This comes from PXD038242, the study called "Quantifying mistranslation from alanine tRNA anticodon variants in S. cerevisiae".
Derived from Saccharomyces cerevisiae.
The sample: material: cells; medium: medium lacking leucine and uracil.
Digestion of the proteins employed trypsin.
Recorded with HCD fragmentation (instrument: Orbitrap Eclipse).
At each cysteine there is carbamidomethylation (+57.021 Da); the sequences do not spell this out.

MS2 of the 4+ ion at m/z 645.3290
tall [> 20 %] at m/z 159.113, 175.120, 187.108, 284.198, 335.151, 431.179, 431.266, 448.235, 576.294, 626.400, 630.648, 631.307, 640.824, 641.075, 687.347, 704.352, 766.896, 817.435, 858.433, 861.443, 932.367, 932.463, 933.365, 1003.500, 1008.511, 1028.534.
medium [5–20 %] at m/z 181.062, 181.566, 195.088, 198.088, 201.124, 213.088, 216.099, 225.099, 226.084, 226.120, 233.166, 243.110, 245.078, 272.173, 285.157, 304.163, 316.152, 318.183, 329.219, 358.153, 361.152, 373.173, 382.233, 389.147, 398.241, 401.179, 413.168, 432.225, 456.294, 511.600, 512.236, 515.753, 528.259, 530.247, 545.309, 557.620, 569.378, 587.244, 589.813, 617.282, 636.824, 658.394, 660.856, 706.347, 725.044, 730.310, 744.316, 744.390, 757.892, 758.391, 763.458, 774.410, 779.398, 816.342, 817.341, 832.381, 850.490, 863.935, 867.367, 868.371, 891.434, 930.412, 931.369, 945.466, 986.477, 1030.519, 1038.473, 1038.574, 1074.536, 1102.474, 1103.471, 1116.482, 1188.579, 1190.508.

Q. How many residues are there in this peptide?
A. 23 amino acid residues.

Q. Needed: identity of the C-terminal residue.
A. That is arginine (R).

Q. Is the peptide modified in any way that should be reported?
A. Yes. Modification entry: acetylation on K5.

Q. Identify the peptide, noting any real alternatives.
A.
  QNYLK[Acetyl]YGHPDGPQSTSHGIALPR (confidence 99%)

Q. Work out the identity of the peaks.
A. 175.120 -> y1 +R, 272.173 -> y2 +P, 456.294 -> y4 +AL, 569.378 -> y5 +I, 626.400 -> y6 +G, 763.458 -> y7 +H, 382.233 -> y7^2, 850.490 -> y8 +S, 1038.574 -> y10 +ST, 660.856 -> y13^2 +GPQ, 766.896 -> y15^2 +PD, 511.600 -> y15^3, 863.935 -> y17^2 +GH, 576.294 -> y17^3, 945.466 -> y18^2 +Y, 630.648 -> y18^3, 1030.519 -> y19^2 +K[Acetyl], 687.347 -> y19^3, 725.044 -> y20^3 +L, 779.398 -> y21^3 +Y, 243.110 -> b2 +QN, 757.892 -> y15-H2O^2, 225.099 -> b2-H2O, 226.084 -> b2-NH3, 389.147 -> b3-NH3, 891.434 -> b7-H2O, 640.824 -> precursor-H2O^4, 641.075 -> precursor-NH3^4, 358.153 -> int. YGH, 528.259 -> int. K[Acetyl]YGH, 758.391 -> y15-H2O^2 isotope

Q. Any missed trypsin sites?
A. Zero.

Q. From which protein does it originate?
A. Protein translocation protein SEC63 (SEC63, P14906), residues 190 to 212.

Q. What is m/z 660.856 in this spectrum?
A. For m/z 660.856, the assignment is y13^2: the last 13 residues (GPQSTSHGIALPR), charge 2+.